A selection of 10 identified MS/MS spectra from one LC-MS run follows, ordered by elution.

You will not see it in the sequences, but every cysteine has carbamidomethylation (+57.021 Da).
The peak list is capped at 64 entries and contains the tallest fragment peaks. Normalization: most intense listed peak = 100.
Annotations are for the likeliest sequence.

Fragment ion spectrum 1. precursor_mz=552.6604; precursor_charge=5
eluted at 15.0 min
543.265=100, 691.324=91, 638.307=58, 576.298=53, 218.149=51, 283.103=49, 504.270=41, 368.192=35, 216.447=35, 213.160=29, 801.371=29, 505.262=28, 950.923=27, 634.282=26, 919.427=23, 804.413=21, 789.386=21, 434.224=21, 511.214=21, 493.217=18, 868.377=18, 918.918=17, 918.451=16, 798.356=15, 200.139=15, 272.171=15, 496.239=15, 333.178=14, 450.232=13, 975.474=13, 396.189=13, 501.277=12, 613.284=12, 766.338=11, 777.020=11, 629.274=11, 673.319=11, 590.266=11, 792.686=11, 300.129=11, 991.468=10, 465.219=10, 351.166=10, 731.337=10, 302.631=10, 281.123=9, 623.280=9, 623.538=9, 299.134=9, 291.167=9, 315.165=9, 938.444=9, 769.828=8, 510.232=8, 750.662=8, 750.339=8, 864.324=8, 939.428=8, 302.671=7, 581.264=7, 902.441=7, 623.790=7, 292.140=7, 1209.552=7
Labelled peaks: 450.23 [y4], 638.31 [y6], 801.37 [y7], 938.44 [y8], 769.83 [y13²⁺], 950.92 [y17²⁺], 634.28 [y17³⁺], 731.34 [y20³⁺], 750.34 [y21³⁺], 798.36 [y23³⁺], 510.23 [y25⁵⁺], 213.16 [b2], 496.24 [b16³⁺], 1209.55 [y11-CH4SO], 918.92 [y17-CH4SO²⁺], 505.26 [b12-H2O²⁺], 292.14 [internal PGH], 299.13 [internal GPGS], 396.19 [internal PGSGP], 919.43 [y17-CH4SO²⁺ iso1]
Assignment: VLGPGSGPGHPAGHHQM[Oxidation]TSHYSTSSTR
Reliability: highly likely
Probably mixed in: QGNIDAATDAK, charge 2, m/z 552.27; its peaks: 218.15 [y2], 300.13 [b3], 333.18 [y3], 434.22 [y4], 576.30 [y6], 691.32 [y7], 804.41 [y8], 918.45 [y9], 975.47 [y10]

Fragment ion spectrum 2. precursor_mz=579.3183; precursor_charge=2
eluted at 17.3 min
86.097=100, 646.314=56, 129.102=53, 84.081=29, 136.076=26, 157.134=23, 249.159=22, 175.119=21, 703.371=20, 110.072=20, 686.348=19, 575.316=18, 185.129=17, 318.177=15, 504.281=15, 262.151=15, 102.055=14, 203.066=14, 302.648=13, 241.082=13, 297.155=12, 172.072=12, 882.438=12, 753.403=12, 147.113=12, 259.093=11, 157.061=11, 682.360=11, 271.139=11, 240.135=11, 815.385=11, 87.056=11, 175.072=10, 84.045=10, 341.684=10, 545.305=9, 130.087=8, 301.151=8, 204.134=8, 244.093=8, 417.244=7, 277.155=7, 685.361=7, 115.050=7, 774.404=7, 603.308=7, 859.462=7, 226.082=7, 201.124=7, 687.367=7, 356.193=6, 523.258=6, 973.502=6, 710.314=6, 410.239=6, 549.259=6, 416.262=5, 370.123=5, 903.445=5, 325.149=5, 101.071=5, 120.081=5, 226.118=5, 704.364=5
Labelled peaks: 147.11 [y1], 204.13 [y2], 318.18 [y3], 417.24 [y4], 504.28 [y5], 575.32 [y6], 703.37 [y7], 859.46 [y9], 973.50 [y10], 185.13 [b2], 356.19 [b4], 129.10 [y1-H2O], 130.09 [y1-NH3], 301.15 [y3-NH3], 685.36 [y7-H2O], 686.35 [y7-NH3], 157.13 [a2], 271.14 [internal NGV], 84.05 [imm Q-NH3], 84.08 [imm K-NH3], 86.10 [imm L/I], 87.06 [imm N], 101.07 [imm Q]
Assignment: LANGVQASVNGK
Reliability: almost certain
Probably mixed in: LYEAHEIQR, charge 2, m/z 579.80; its peaks: 175.12 [y1], 277.16 [b2], 416.26 [y3], 545.31 [y4], 682.36 [y5], 753.40 [y6], 882.44 [y7]

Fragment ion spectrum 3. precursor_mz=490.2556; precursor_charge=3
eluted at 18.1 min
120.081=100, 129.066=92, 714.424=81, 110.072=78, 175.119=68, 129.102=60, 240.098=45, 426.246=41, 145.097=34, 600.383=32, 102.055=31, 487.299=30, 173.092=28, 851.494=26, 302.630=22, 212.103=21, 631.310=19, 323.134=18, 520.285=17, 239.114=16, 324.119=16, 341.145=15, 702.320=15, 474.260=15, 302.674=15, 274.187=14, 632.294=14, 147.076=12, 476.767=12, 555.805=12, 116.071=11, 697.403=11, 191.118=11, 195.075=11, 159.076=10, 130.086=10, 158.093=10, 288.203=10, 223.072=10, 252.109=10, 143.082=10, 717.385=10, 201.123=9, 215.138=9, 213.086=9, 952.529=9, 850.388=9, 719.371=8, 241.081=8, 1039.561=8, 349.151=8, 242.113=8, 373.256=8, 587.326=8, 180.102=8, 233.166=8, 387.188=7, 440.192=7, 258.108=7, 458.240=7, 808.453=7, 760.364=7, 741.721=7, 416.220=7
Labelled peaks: 175.12 [y1], 274.19 [y2], 373.26 [y3], 487.30 [y4], 600.38 [y5], 714.42 [y6], 426.25 [y7²⁺], 952.53 [y8], 476.77 [y8²⁺], 1039.56 [y9], 520.29 [y9²⁺], 555.81 [y10²⁺], 258.11 [b2], 158.09 [y1-NH3], 697.40 [y6-NH3], 240.10 [b2-H2O], 241.08 [b2-NH3], 341.15 [b3-H2O], 102.06 [a1], 145.10 [internal TA-CO], 159.08 [internal AS], 173.09 [internal TA], 239.11 [internal TH], 252.11 [internal HN], 440.19 [internal STHN], 110.07 [imm H]
Assignment: EQTASTHNLNVVR
Reliability: almost certain

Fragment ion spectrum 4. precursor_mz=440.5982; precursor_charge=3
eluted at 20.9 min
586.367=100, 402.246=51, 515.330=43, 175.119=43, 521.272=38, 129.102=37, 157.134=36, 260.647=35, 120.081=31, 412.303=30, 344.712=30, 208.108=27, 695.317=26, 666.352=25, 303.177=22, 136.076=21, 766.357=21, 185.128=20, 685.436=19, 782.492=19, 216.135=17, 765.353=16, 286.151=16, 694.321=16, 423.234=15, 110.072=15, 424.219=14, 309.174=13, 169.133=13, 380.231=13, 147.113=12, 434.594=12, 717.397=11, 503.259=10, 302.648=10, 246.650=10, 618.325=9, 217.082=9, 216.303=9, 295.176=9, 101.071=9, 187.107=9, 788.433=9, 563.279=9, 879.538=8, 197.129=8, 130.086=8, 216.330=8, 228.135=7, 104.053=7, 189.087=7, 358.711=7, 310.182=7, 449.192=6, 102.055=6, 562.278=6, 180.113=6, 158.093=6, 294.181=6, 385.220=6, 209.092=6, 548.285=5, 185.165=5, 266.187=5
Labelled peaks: 175.12 [y1], 303.18 [y2], 402.25 [y3], 515.33 [y4], 586.37 [y5], 685.44 [y6], 782.49 [y7], 879.54 [y8], 158.09 [y1-NH3], 286.15 [y2-NH3], 385.22 [y3-NH3], 208.11 [b2-H2O], 209.09 [b2-NH3], 423.23 [b4-H2O], 424.22 [b4-NH3], 521.27 [b5-NH3], 260.65 [b5-H2O²⁺], 618.33 [b6-NH3], 309.17 [b6-H2O²⁺], 717.40 [b7-NH3], 358.71 [b7-H2O²⁺], 788.43 [b8-NH3], 101.07 [a1], 434.59 [p-H2O³⁺], 157.13 [internal AL-CO], 169.13 [internal PV-CO], 185.13 [internal AL], 197.13 [internal PV], 216.14 [internal SK], 228.14 [internal VQ], 294.18 [internal PPV]
Assignment: QPSKPPVALVQR
Reliability: almost certain

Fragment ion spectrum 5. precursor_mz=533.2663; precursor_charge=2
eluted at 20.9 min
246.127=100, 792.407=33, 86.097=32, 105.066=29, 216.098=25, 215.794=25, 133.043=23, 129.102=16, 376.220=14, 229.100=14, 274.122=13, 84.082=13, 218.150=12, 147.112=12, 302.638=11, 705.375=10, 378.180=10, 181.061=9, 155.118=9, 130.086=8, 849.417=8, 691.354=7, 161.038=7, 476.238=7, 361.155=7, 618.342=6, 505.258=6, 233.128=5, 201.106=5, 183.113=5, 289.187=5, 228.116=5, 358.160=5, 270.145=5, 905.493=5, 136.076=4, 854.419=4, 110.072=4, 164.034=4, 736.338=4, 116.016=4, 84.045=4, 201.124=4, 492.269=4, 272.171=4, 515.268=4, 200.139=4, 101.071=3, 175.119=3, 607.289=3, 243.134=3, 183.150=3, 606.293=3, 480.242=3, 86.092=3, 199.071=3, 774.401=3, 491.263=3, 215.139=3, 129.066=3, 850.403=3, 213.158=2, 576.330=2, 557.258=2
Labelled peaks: 147.11 [y1], 218.15 [y2], 289.19 [y3], 376.22 [y4], 505.26 [y5], 618.34 [y6], 705.38 [y7], 792.41 [y8], 905.49 [y9], 274.12 [b2], 361.16 [b3], 129.10 [y1-H2O], 130.09 [y1-NH3], 200.14 [y2-H2O], 201.12 [y2-NH3], 774.40 [y8-H2O], 133.04 [a1], 246.13 [a2], 215.14 [internal LE-CO], 243.13 [internal LE], 84.05 [imm E-H2O], 84.08 [imm K-NH3], 86.10 [imm L/I]
Assignment: CLSSLESAAK
Reliability: almost certain

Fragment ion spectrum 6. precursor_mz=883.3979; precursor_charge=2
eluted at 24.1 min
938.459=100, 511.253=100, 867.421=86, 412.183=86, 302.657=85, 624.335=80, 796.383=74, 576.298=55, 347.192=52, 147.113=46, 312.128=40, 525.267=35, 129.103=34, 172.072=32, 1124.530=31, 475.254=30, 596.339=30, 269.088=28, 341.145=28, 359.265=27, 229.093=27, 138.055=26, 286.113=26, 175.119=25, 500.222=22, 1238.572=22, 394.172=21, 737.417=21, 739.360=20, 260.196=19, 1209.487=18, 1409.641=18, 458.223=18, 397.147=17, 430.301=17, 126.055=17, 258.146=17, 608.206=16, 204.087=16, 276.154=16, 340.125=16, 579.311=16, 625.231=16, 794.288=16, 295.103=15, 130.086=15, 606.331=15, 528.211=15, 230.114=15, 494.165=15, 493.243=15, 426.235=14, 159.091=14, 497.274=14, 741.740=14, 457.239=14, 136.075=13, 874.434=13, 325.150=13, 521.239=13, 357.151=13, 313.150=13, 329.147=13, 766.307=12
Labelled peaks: 147.11 [y1], 276.15 [y2], 347.19 [y3], 475.25 [y4], 576.30 [y5], 739.36 [y6], 796.38 [y7], 867.42 [y8], 938.46 [y9], 1124.53 [y10], 1238.57 [y11], 1409.64 [y13], 172.07 [b2], 229.09 [b3], 286.11 [b4], 357.15 [b5], 528.21 [b7], 129.10 [y1-H2O], 130.09 [y1-NH3], 258.15 [y2-H2O], 457.24 [y4-H2O], 458.22 [y4-NH3], 269.09 [b4-NH3], 340.13 [b5-NH3], 397.15 [b6-NH3], 625.23 [b8-NH3], 500.22 [a7], 230.11 [internal TQ], 329.15 [internal QAE], 136.08 [imm Y], 159.09 [imm W]
Assignment: NGGGAGNNWAAGYTQAEK
Reliability: almost certain

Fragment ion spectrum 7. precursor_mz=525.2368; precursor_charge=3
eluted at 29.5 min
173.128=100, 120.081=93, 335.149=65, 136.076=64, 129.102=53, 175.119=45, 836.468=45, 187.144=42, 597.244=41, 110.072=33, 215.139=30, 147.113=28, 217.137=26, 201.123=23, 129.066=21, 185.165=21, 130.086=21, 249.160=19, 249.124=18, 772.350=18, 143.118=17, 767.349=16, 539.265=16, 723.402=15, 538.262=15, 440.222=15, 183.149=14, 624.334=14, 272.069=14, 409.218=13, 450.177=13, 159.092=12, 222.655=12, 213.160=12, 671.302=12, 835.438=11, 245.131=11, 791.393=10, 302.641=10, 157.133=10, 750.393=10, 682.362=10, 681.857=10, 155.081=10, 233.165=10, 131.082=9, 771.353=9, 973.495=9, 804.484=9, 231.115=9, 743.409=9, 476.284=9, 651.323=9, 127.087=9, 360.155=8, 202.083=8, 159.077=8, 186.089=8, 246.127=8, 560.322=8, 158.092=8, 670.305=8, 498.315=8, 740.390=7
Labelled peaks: 175.12 [y1], 335.15 [y2], 450.18 [y3], 597.24 [y4], 767.35 [y6], 158.09 [y1-NH3], 249.16 [a2], 120.08 [imm F], 136.08 [imm Y]
Assignment: LYSEEGQGIFDCR
Reliability: highly likely

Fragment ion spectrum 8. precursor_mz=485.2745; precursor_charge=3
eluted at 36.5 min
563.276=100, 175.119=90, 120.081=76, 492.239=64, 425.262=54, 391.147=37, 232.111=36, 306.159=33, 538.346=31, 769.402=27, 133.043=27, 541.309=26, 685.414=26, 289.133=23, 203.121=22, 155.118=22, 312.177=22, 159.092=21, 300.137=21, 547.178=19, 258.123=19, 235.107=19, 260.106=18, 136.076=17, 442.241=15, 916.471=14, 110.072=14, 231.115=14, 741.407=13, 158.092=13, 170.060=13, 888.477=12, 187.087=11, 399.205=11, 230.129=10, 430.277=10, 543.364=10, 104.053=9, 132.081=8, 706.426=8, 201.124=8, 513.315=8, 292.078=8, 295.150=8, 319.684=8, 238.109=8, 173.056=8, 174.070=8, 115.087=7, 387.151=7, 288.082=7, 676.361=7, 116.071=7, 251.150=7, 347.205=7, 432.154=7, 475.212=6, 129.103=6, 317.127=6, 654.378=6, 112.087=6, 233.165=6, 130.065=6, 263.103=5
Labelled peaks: 175.12 [y1], 312.18 [y2], 425.26 [y3], 538.35 [y4], 685.41 [y5], 173.06 [b2], 442.24 [b4], 541.31 [b5], 319.68 [b6²⁺], 769.40 [b7], 916.47 [b8], 158.09 [y1-NH3], 295.15 [y2-NH3], 513.32 [a5], 741.41 [a7], 888.48 [a8], 104.05 [imm M], 110.07 [imm H], 112.09 [imm R-NH3], 120.08 [imm F]
Assignment: DGIRVPMFILHR
Reliability: almost certain
Probably mixed in: VMCVGDDIAWMR, charge 3, m/z 484.89; its peaks: 231.12 [b2], 306.16 [y2], 391.15 [b3], 492.24 [y3], 563.28 [y4], 676.36 [y5]

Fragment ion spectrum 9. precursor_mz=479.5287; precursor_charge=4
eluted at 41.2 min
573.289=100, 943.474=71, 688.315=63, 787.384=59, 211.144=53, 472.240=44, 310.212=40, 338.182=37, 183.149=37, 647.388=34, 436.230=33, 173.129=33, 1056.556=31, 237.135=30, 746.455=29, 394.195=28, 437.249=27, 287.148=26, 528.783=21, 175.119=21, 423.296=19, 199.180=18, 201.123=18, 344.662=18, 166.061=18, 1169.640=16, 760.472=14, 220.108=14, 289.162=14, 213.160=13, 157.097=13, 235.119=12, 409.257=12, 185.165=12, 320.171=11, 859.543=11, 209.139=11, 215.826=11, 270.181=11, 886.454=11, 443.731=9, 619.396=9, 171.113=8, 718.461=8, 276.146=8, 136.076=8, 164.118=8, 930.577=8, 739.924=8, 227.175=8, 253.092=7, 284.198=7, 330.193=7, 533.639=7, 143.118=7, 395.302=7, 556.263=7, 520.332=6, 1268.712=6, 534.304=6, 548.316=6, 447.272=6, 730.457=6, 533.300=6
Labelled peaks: 175.12 [y1], 289.16 [y2], 436.23 [y3], 573.29 [y4], 287.15 [y4²⁺], 688.32 [y5], 344.66 [y5²⁺], 787.38 [y6], 394.20 [y6²⁺], 886.45 [y7], 443.73 [y7²⁺], 943.47 [y8], 472.24 [y8²⁺], 1056.56 [y9], 528.78 [y9²⁺], 1169.64 [y10], 1268.71 [y11], 739.92 [y13²⁺], 201.12 [b2], 437.25 [b4], 534.30 [b5], 647.39 [b6], 746.46 [b7], 859.54 [b8], 556.26 [y4-NH3], 173.13 [a2], 409.26 [a4], 619.40 [a6], 718.46 [a7], 143.12 [internal LG-CO], 157.10 [internal GV], 171.11 [internal LG], 183.15 [internal PL-CO], 185.17 [internal LV-CO], 199.18 [internal LL-CO], 209.14 [internal VH-CO], 211.14 [internal PL], 213.16 [internal LV], 227.18 [internal LL], 235.12 [internal HP], 237.14 [internal VH], 253.09 [internal DH], 270.18 [internal LGV], 284.20 [internal LLG], 310.21 [internal PLV], 320.17 [internal TVH-H2O], 338.18 [internal TVH], 423.30 [internal PLVL], 447.27 [internal VHPL]
Assignment: VTVHPLVLLGVVDHFNR
Reliability: almost certain

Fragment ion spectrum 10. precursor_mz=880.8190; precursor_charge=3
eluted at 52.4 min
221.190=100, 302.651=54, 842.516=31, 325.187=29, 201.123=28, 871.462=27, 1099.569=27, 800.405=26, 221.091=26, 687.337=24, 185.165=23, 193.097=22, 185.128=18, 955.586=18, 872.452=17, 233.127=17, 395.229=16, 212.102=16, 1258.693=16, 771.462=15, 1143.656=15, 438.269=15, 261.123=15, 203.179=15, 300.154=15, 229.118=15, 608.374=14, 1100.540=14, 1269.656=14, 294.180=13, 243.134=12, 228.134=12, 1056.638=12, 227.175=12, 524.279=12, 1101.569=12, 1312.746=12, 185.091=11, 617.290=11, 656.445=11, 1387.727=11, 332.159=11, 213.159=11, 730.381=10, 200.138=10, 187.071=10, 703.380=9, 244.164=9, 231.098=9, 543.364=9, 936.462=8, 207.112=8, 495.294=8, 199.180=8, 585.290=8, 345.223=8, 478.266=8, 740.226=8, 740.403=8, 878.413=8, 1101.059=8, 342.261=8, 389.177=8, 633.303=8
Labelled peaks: 294.18 [y2], 395.23 [y3], 524.28 [y4], 687.34 [y5], 800.41 [y6], 871.46 [y7], 1099.57 [y9], 1269.66 [y11], 221.09 [b2], 740.40 [b7-NH3], 193.10 [a2], 300.15 [internal DLA], 325.19 [internal PNL], 332.16 [internal PYA], 438.27 [internal PNLI], 495.29 [internal PNLIG], 608.37 [internal PNLIGI], 617.29 [internal PYAGID]
Assignment: GYVPNLIGILPYAGIDLALYETFK
Reliability: highly likely

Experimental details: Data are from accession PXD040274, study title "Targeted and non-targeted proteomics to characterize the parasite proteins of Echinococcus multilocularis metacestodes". Species: Echinococcus multilocularis. The study characterises the proteome of in vitro grown Echinococcus multilocularis metacestodes, comparing vesicle tissue, vesicle fluid and conditioned culture medium, plus vesicle fluid from infected mice, and uses targeted proteomics to follow uptake of HA-tagged antigen B subunits. Conditions of this sample: material: metacestode vesicle tissue; method: nanoLC C18, Q Exactive, data-dependent label-free. Digest: trypsin. Fragmentation: HCD.